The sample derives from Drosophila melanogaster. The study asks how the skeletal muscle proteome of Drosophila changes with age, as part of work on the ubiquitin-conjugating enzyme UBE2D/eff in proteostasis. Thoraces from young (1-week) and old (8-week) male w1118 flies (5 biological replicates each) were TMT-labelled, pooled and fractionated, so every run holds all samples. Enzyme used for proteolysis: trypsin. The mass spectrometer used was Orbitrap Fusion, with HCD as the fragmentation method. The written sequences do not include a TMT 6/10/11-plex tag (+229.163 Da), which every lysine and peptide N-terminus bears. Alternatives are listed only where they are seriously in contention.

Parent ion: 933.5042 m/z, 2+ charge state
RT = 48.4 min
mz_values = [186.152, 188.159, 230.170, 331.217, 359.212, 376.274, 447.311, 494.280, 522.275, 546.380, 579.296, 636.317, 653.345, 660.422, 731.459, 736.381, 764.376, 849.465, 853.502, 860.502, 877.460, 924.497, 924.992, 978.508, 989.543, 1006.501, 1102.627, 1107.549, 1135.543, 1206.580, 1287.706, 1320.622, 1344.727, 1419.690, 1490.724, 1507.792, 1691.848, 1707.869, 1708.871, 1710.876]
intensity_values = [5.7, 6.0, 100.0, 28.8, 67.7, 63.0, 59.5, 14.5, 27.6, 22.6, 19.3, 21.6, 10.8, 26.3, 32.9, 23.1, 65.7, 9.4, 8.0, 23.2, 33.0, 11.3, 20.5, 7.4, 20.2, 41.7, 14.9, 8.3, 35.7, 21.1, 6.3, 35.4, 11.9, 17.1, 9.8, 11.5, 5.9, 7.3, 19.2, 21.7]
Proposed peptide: EYGGQLEEANVAK
Certainty: 0.99
Formula: C76[13C]8H134N18[15N]2O27; Precursor error: +0.1 ppm; Intensity explained: 92%; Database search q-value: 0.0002; Observed mass: 1864.994 Da; Order not shown by the fragments: none
Ions assigned: whole tag (230.170), b1+ (359.212), b5+ (764.376), y1+ (376.274), y2+ (447.311), b7+ (1006.501), b8+ (1135.543), b10+ (1320.622), b6+ (877.460), y5+ (731.459), a1+ (331.217), b2+ (522.275), y4+ (660.422), y6+ (860.502), a5+ (736.381), y3+ (546.380), b4+ (636.317), b9+ (1206.580), parent-NH3++ (924.992), y7+ (989.543), b3+ (579.296), b11+ (1419.690), y8+ (1102.627), a2+ (494.280), y11+ (1344.727), y12+ (1507.792), parent-H2O++ (924.497), b12+ (1490.724), a6+ (849.465), a8+ (1107.549), a7+ (978.508), y10+ (1287.706)